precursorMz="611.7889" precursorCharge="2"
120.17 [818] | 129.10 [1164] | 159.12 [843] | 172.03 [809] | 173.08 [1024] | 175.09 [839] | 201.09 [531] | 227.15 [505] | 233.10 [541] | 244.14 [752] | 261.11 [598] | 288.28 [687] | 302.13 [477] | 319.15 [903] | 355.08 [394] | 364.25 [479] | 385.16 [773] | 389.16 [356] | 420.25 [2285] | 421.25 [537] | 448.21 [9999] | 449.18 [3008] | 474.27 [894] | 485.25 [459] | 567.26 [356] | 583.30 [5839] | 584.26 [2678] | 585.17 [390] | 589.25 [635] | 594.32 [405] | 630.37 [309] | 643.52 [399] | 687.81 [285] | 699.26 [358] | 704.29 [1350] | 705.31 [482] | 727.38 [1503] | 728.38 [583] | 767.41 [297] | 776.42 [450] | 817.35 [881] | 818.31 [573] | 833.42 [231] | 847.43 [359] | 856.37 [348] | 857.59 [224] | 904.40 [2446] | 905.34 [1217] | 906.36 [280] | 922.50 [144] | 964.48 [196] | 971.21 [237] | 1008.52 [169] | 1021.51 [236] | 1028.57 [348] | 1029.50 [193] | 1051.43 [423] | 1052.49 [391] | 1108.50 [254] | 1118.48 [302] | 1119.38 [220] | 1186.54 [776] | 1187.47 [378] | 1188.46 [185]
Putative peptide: NGFSLDDGELR
Estimated confidence: leaning
Close rivals: NGFSLDDGEIR - doubtful
Leucine and isoleucine cannot be told apart here.
Peak labels, taking the likeliest candidate:
120.17 [818] "F immonium" | 129.10 [1164] "?" | 159.12 [843] "?" | 172.03 [809] "b2" | 173.08 [1024] "?" | 175.09 [839] "y1" | 201.09 [531] "?" | 227.15 [505] "?" | 233.10 [541] "?" | 244.14 [752] "?" | 261.11 [598] "?" | 288.28 [687] "y2" | 302.13 [477] "b3-NH3" | 319.15 [903] "b3" | 355.08 [394] "?" | 364.25 [479] "?" | 385.16 [773] "?" | 389.16 [356] "b4-NH3" | 420.25 [2285] "?" | 421.25 [537] "?" | 448.21 [9999] "?" | 449.18 [3008] "?" | 474.27 [894] "y4" | 485.25 [459] "?" | 567.26 [356] "?" | 583.30 [5839] "?" | 584.26 [2678] "?" | 585.17 [390] "?" | 589.25 [635] "y5" | 594.32 [405] "?" | 630.37 [309] "?" | 643.52 [399] "?" | 687.81 [285] "?" | 699.26 [358] "?" | 704.29 [1350] "y6" | 705.31 [482] "y6 isotope" | 727.38 [1503] "?" | 728.38 [583] "?" | 767.41 [297] "?" | 776.42 [450] "?" | 817.35 [881] "y7" | 818.31 [573] "y7 isotope" | 833.42 [231] "?" | 847.43 [359] "?" | 856.37 [348] "?" | 857.59 [224] "?" | 904.40 [2446] "y8" | 905.34 [1217] "y8 isotope" | 906.36 [280] "?" | 922.50 [144] "?" | 964.48 [196] "?" | 971.21 [237] "?" | 1008.52 [169] "?" | 1021.51 [236] "?" | 1028.57 [348] "?" | 1029.50 [193] "?" | 1051.43 [423] "y9" | 1052.49 [391] "?" | 1108.50 [254] "y10" | 1118.48 [302] "?" | 1119.38 [220] "?" | 1186.54 [776] "?" | 1187.47 [378] "?" | 1188.46 [185] "?"

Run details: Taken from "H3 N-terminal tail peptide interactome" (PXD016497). Origin (species): Xenopus laevis. The sample: material: egg extract; extract: biotinylated H3.3 N-terminal tail peptide pull-down, streptavidin beads. The protease used was trypsin. Recorded with HCD fragmentation (instrument: Orbitrap Fusion). The fragment scans are low resolution (about ±0.5 m/z).